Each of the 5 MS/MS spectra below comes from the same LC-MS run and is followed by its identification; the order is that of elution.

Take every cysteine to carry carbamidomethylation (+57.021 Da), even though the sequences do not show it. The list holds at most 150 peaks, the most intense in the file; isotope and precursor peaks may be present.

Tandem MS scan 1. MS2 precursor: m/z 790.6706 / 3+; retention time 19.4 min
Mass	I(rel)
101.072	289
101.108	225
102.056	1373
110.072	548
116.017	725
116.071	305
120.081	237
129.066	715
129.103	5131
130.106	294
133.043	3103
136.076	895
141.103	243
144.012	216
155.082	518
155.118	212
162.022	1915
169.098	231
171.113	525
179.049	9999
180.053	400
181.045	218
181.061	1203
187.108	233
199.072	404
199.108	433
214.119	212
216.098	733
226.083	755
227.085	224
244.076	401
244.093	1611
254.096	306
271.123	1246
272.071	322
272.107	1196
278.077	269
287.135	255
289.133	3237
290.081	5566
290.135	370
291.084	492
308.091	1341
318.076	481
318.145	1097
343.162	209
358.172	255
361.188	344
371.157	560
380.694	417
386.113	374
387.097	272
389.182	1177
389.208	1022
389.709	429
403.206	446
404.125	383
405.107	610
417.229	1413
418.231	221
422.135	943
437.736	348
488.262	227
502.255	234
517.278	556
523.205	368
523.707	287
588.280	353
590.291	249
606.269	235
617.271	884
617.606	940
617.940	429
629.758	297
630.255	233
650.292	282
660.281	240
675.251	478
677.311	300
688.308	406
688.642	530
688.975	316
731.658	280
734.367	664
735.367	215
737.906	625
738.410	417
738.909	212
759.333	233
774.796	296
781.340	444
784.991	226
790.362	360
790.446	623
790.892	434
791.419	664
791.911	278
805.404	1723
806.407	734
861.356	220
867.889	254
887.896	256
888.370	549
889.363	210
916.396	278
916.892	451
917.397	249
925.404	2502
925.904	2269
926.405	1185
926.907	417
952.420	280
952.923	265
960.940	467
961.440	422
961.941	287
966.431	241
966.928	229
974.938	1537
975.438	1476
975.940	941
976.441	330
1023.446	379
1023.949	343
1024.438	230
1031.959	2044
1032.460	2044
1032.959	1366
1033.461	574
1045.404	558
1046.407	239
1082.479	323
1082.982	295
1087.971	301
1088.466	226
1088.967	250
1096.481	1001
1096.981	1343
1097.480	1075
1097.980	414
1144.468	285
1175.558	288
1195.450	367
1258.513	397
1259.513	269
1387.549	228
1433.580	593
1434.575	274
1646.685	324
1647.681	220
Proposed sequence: KCKPGYAPTGDGGRCEDVNEC (confidence 0.99)
Formula: C94H148N30O36S3; Bond coverage: 11 of 20; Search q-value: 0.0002; Precursor neutral mass: 2368.990 Da
Marked peaks: 179.049 (y1) | 308.091 (y2) | 422.135 (y3) | 1195.450 (y10) | 289.133 (b2) | 417.229 (b3) | 734.367 (b6) | 805.404 (b7) | 403.206 (b7++) | 502.255 (b9++) | 1175.558 (b11) | 588.280 (b11++) | 867.889 (b16++) | 925.404 (b17++) | 974.938 (b18++) | 1031.959 (b19++) | 1096.481 (b20++) | 290.081 (y2-H2O) | 404.125 (y3-H2O) | 405.107 (y3-NH3) | 675.251 (y12-H2O++) | 774.796 (y14-NH3++) | 271.123 (b2-H2O) | 272.107 (b2-NH3) | 916.396 (b17-H2O++) | 916.892 (b17-NH3++) | 966.431 (b18-NH3++) | 1023.446 (b19-NH3++) | 1087.971 (b20-NH3++) | 101.108 (a1) | 784.991 (precursor-NH3+++) | 141.103 (internal AP-CO) | 155.082 (internal PG) | 169.098 (internal AP) | 171.113 (internal PT-CO) | 199.108 (internal PT) | 214.119 (internal VN) | 216.098 (internal NE-CO) | 226.083 (internal NE-H2O) | 244.093 (internal NE) | 318.145 (internal PGY) | 343.162 (internal VNE) | 371.157 (internal PTGD) | 389.182 (internal PGYA) | 102.056 (imm. E) | 133.043 (imm. C(cam)) | 136.076 (imm. Y) | 180.053 (y1 13C) | 227.085 (internal NE-H2O 13C) | 290.135 (b2 13C) | 291.084 (y2-H2O 13C) | 418.231 (b3 13C) | 735.367 (b6 13C) | 806.407 (b7 13C) | 917.397 (b17-NH3++ 13C) | 925.904 (b17++ 13C) | 926.405 (b17++ 13C2) | 926.907 (b17++ 13C3) | 966.928 (b18-NH3++ 13C) | 975.438 (b18++ 13C) | 975.940 (b18++ 13C2) | 976.441 (b18++ 13C3) | 1023.949 (b19-NH3++ 13C) | 1032.460 (b19++ 13C) | 1032.959 (b19++ 13C2) | 1033.461 (b19++ 13C3) | 1088.466 (b20-NH3++ 13C) | 1088.967 (b20-NH3++ 13C2) | 1096.981 (b20++ 13C) | 1097.480 (b20++ 13C2) | 1097.980 (b20++ 13C3)

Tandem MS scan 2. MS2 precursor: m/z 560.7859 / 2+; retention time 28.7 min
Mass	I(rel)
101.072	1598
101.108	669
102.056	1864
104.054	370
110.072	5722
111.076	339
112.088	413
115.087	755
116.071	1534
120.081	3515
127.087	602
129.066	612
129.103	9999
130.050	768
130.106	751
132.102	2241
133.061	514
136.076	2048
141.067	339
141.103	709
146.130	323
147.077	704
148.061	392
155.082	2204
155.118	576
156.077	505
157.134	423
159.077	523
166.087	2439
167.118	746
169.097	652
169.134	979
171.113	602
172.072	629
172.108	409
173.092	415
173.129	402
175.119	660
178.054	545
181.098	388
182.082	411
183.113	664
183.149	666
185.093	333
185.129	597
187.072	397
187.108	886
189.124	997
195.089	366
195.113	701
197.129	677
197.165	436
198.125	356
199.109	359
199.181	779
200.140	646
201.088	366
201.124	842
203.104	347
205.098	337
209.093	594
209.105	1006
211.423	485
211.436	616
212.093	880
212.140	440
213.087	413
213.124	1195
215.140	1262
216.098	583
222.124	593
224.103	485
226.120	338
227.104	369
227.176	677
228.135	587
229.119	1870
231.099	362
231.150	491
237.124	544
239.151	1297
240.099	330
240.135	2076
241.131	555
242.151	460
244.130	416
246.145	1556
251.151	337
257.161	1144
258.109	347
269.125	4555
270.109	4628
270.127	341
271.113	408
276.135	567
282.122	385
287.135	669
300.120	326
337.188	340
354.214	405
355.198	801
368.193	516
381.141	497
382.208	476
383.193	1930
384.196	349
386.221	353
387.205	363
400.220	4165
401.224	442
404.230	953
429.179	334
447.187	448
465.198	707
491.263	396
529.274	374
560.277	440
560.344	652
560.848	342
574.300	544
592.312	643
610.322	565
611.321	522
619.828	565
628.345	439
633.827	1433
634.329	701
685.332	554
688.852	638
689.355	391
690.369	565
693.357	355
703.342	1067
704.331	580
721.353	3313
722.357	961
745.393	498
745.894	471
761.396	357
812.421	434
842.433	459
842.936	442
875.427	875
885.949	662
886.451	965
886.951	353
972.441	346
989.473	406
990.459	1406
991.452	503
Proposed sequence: KQFSTEPGNL (confidence 0.99)
Formula: C49H77N13O17; Bond coverage: 7 of 9; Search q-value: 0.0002; From protein: Large ribosomal subunit protein eL28 (BOX15_Mlig017654g1, A0A267FQU9); Taxon: Macrostomum lignano; Precursor neutral mass: 1119.557 Da
Marked peaks: 132.102 (y1) | 246.145 (y2) | 400.220 (y4) | 257.161 (b2) | 404.230 (b3) | 491.263 (b4) | 592.312 (b5) | 721.353 (b6) | 875.427 (b8) | 989.473 (b9) | 228.135 (y2-H2O) | 229.119 (y2-NH3) | 382.208 (y4-H2O) | 383.193 (y4-NH3) | 239.151 (b2-H2O) | 240.135 (b2-NH3) | 386.221 (b3-H2O) | 387.205 (b3-NH3) | 574.300 (b5-H2O) | 703.342 (b6-H2O) | 704.331 (b6-NH3) | 972.441 (b9-NH3) | 101.108 (a1) | 693.357 (a6) | 269.125 (internal PGN) | 465.198 (internal FSTE) | 101.072 (imm. Q) | 102.056 (imm. E) | 120.081 (imm. F) | 270.127 (internal PGN 13C) | 384.196 (y4-NH3 13C) | 401.224 (y4 13C) | 722.357 (b6 13C)

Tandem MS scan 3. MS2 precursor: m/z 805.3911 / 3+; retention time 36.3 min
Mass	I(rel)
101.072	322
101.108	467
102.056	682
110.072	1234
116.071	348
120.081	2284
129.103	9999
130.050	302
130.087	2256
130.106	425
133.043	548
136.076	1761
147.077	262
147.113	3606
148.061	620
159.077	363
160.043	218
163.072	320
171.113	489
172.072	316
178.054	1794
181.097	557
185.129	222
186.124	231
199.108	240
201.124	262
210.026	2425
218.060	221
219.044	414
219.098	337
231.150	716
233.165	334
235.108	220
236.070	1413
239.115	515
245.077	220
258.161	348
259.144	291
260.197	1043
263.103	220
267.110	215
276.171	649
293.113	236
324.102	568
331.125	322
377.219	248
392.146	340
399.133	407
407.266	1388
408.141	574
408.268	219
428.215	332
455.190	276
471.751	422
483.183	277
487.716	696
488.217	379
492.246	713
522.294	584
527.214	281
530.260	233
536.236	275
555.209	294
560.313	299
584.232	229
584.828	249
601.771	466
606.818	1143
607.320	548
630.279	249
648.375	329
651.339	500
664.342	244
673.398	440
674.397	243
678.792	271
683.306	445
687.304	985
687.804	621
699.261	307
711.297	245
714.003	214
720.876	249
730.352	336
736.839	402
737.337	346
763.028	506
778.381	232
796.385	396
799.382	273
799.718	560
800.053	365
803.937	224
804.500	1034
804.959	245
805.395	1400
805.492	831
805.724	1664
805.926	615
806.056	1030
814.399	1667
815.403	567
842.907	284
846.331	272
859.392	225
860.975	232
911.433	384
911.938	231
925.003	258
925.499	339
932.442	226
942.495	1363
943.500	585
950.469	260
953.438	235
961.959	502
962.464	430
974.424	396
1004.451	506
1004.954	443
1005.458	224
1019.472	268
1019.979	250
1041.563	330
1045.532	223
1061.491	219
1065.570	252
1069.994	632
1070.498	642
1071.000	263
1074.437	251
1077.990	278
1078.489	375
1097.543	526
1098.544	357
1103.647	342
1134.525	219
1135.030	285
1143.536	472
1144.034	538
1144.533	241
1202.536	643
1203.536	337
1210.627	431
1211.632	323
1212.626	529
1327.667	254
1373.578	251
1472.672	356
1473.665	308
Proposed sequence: KFTDTHEDLDGNVKYEDFIK (confidence 0.99)
Formula: C108H160N26O37; Bond coverage: 19 of 19; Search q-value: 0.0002; Precursor neutral mass: 2413.151 Da
Marked peaks: 147.113 (y1) | 260.197 (y2) | 407.266 (y3) | 522.294 (y4) | 651.339 (y5) | 814.399 (y6) | 942.495 (y7) | 471.751 (y7++) | 1041.563 (y8) | 1212.626 (y10) | 606.818 (y10++) | 1327.667 (y11) | 720.876 (y12++) | 778.381 (y13++) | 842.907 (y14++) | 911.433 (y15++) | 961.959 (y16++) | 1019.472 (y17++) | 1069.994 (y18++) | 1143.536 (y19++) | 276.171 (b2) | 377.219 (b3) | 492.246 (b4) | 730.352 (b6) | 859.392 (b7) | 974.424 (b8) | 487.716 (b8++) | 1202.536 (b10) | 601.771 (b10++) | 630.279 (b11++) | 687.304 (b12++) | 1472.672 (b13) | 736.839 (b13++) | 1004.451 (b17++) | 1077.990 (b18++) | 1134.525 (b19++) | 129.103 (y1-H2O) | 130.087 (y1-NH3) | 796.385 (y6-H2O) | 1061.491 (y18-NH3++) | 258.161 (b2-H2O) | 259.144 (b2-NH3) | 678.792 (b12-NH3++) | 101.108 (a1) | 799.382 (precursor-H2O+++) | 799.718 (precursor-NH3+++) | 805.395 (precursor+++) | 172.072 (internal GN) | 235.108 (internal DF-CO) | 239.115 (internal TH) | 245.077 (internal ED) | 263.103 (internal DF) | 267.110 (internal HE) | 293.113 (internal YE) | 392.146 (internal EDF) | 408.141 (internal YED) | 455.190 (internal TDTH) | 483.183 (internal DTHE) | 536.236 (internal KYED) | 555.209 (internal YEDF) | 102.056 (imm. E) | 110.072 (imm. H) | 120.081 (imm. F) | 136.076 (imm. Y) | 130.106 (y1-H2O 13C) | 408.268 (y3 13C) | 488.217 (b8++ 13C) | 607.320 (y10++ 13C) | 687.804 (b12++ 13C) | 737.337 (b13++ 13C) | 800.053 (precursor-NH3+++ 13C) | 805.724 (precursor+++ 13C) | 806.056 (precursor+++ 13C2) | 815.403 (y6 13C) | 911.938 (y15++ 13C) | 943.500 (y7 13C) | 962.464 (y16++ 13C) | 1004.954 (b17++ 13C) | 1005.458 (b17++ 13C2) | 1019.979 (y17++ 13C) | 1070.498 (y18++ 13C) | 1071.000 (y18++ 13C2) | 1078.489 (b18++ 13C) | 1135.030 (b19++ 13C) | 1144.034 (y19++ 13C) | 1144.533 (y19++ 13C2) | 1203.536 (b10 13C) | 1473.665 (b13 13C)

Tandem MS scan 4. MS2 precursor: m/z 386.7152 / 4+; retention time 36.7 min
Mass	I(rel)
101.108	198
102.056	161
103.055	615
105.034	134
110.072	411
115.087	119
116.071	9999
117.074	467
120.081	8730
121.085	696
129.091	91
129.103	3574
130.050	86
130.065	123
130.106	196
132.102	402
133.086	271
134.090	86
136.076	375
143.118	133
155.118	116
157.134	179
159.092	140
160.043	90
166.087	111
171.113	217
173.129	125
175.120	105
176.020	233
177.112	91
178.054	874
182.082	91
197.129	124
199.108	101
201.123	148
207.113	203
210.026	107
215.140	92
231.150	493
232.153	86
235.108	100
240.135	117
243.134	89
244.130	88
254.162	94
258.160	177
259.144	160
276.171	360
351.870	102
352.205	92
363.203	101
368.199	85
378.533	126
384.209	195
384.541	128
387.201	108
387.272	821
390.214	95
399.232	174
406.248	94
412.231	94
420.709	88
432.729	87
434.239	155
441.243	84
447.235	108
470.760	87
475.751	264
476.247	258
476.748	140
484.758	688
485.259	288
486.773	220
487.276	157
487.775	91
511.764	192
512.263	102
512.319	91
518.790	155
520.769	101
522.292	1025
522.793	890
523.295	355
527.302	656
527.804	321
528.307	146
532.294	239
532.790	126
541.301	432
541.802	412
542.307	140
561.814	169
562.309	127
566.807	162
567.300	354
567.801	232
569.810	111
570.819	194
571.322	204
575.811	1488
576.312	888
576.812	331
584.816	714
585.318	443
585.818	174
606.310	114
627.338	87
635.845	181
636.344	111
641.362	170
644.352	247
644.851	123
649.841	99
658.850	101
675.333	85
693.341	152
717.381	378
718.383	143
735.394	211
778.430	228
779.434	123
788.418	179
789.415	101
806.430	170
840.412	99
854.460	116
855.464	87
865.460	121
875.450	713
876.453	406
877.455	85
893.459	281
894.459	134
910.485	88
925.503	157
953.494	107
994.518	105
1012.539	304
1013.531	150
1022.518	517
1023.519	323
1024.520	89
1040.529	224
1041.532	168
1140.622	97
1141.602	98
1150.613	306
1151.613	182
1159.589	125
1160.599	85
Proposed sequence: KFSAPRHGSLSFLP (confidence 0.99)
Formula: C72H110N20O18; Bond coverage: 8 of 13; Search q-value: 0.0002; Precursor neutral mass: 1542.832 Da
Marked peaks: 116.071 (y1) | 276.171 (b2) | 363.203 (b3) | 434.239 (b4) | 441.243 (b8++) | 484.758 (b9++) | 541.301 (b10++) | 584.816 (b11++) | 390.214 (b11+++) | 258.160 (b2-H2O) | 259.144 (b2-NH3) | 432.729 (b8-NH3++) | 475.751 (b9-H2O++) | 476.247 (b9-NH3++) | 532.294 (b10-H2O++) | 1150.613 (b11-H2O) | 575.811 (b11-H2O++) | 649.841 (b12-NH3++) | 101.108 (a1) | 406.248 (a4) | 173.129 (internal SL-CO) | 201.123 (internal SL) | 207.113 (internal FS-CO) | 235.108 (internal FS) | 254.162 (internal PR) | 412.231 (internal SAPR) | 110.072 (imm. H) | 120.081 (imm. F) | 117.074 (y1 13C) | 121.085 (imm. F 13C) | 476.748 (b9-NH3++ 13C) | 485.259 (b9++ 13C) | 541.802 (b10++ 13C) | 542.307 (b10++ 13C2) | 576.312 (b11-H2O++ 13C) | 576.812 (b11-H2O++ 13C2) | 585.318 (b11++ 13C) | 585.818 (b11++ 13C2) | 1151.613 (b11-H2O 13C)

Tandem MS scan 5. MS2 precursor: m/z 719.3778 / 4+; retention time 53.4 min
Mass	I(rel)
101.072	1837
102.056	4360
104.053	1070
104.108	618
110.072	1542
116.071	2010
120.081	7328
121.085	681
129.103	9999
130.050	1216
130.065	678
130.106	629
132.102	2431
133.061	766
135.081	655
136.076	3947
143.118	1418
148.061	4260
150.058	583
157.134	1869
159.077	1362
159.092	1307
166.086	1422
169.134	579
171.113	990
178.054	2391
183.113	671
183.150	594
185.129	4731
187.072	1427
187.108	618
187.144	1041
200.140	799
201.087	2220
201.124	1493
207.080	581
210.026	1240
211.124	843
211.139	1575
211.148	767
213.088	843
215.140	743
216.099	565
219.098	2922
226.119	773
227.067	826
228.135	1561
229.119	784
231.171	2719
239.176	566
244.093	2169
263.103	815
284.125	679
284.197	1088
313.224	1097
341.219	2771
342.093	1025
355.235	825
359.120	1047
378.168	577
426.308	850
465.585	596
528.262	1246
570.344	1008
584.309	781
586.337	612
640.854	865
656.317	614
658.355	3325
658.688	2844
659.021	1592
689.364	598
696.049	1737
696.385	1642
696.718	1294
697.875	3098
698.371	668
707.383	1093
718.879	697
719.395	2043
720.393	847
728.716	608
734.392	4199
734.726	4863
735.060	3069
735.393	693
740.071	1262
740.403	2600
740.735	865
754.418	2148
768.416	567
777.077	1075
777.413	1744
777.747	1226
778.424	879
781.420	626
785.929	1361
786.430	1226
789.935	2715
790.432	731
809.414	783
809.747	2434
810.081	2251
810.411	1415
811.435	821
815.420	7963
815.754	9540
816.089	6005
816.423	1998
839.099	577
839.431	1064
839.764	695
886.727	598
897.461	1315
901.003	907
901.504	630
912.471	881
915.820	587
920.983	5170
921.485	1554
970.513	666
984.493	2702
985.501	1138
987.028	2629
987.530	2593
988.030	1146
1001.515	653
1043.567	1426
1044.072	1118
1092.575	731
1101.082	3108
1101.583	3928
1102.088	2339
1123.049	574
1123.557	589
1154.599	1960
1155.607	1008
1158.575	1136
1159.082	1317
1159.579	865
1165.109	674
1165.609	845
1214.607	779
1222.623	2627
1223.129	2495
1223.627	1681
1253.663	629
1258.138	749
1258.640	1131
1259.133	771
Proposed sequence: KALEELRSLVAEYRAAGDLDQDAEVL (confidence 0.90)
Formula: C124H204N34O44; Bond coverage: 12 of 25; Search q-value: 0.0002; Precursor neutral mass: 2873.482 Da
Marked peaks: 132.102 (y1) | 231.171 (y2) | 200.140 (b2) | 313.224 (b3) | 570.344 (b10++) | 901.003 (b16++) | 987.028 (b18++) | 658.355 (b18+++) | 1043.567 (b19++) | 696.049 (b19+++) | 1101.082 (b20++) | 734.392 (b20+++) | 1165.109 (b21++) | 777.077 (b21+++) | 1222.623 (b22++) | 815.420 (b22+++) | 1258.138 (b23++) | 839.099 (b23+++) | 528.262 (y5-H2O) | 183.113 (b2-NH3) | 1092.575 (b20-NH3++) | 244.093 (internal AGD) | 284.197 (internal LVA) | 359.120 (internal DQD) | 101.072 (imm. Q) | 102.056 (imm. E) | 136.076 (imm. Y) | 658.688 (b18+++ 13C) | 659.021 (b18+++ 13C2) | 696.385 (b19+++ 13C) | 696.718 (b19+++ 13C2) | 734.726 (b20+++ 13C) | 735.060 (b20+++ 13C2) | 735.393 (b20+++ 13C3) | 777.413 (b21+++ 13C) | 777.747 (b21+++ 13C2) | 815.754 (b22+++ 13C) | 816.089 (b22+++ 13C2) | 816.423 (b22+++ 13C3) | 839.431 (b23+++ 13C) | 839.764 (b23+++ 13C2) | 901.504 (b16++ 13C) | 987.530 (b18++ 13C) | 988.030 (b18++ 13C2) | 1044.072 (b19++ 13C) | 1101.583 (b20++ 13C) | 1102.088 (b20++ 13C2) | 1165.609 (b21++ 13C) | 1223.129 (b22++ 13C) | 1223.627 (b22++ 13C2) | 1258.640 (b23++ 13C) | 1259.133 (b23++ 13C2)

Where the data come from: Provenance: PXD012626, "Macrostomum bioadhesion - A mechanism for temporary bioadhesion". The sample derives from Macrostomum lignano. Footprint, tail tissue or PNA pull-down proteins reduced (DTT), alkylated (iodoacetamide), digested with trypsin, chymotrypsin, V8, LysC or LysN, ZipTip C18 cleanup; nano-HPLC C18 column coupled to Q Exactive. Recorded for this sample: strain: DV1; material: tail tissue; extract: deglycosylated. Digest: Lys-N. Measured on Q Exactive (HCD).